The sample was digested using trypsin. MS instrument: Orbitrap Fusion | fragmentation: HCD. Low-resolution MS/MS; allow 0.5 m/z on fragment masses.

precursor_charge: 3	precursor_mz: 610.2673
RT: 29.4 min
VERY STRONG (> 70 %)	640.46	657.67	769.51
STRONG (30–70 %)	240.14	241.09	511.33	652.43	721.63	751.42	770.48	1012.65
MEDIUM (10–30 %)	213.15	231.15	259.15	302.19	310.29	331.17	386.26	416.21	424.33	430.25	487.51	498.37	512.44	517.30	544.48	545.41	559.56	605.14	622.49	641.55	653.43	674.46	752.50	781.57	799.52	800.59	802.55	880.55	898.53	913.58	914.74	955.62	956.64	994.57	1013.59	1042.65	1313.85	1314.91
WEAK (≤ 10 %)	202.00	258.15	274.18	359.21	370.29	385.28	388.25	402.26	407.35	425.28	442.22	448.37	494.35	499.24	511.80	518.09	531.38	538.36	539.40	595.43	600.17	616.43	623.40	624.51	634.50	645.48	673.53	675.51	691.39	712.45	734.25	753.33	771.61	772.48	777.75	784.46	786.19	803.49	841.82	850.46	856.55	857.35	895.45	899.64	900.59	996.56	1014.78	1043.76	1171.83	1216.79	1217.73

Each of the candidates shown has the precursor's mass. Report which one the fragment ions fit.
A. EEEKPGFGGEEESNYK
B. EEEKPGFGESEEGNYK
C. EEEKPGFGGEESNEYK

It's A: EEEKPGFGGEEESNYK.

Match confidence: 99%
Peak identities: 231.15 (a2) | 241.09 (b2-H2O) | 259.15 (b2) | 310.29 (y2) | 370.29 (b3-H2O) | 385.28 (y6 2+) | 388.25 (b3) | 407.35 (y3-NH3) | 424.33 (y3) | 425.28 (y3 M+1) | 494.35 (y4-NH3) | 511.33 (y4) | 622.49 (y5-H2O) | 640.46 (y5) | 641.55 (y5 M+1) | 652.43 (b6-H2O) | 657.67 (y12 2+) | 712.45 (y13-H2O 2+) | 721.63 (y13 2+) | 751.42 (b14-H2O 2+ or y6-H2O) | 769.51 (y6) | 770.48 (y6 M+1) | 786.19 (y14 2+) | 799.52 (b7-H2O) | 800.59 (b7-NH3) | 850.46 (y15 2+) | 856.55 (b8-H2O) | 880.55 (y7-H2O) | 898.53 (y7) | 899.64 (y7 M+1) | 913.58 (b9-H2O) | 914.74 (b9-H2O M+1) | 955.62 (y8) | 956.64 (y8 M+1) | 1012.65 (y9) | 1013.59 (y9 M+1) | 1216.79 (y11) | 1313.85 (y12) | 1314.91 (y12 M+1)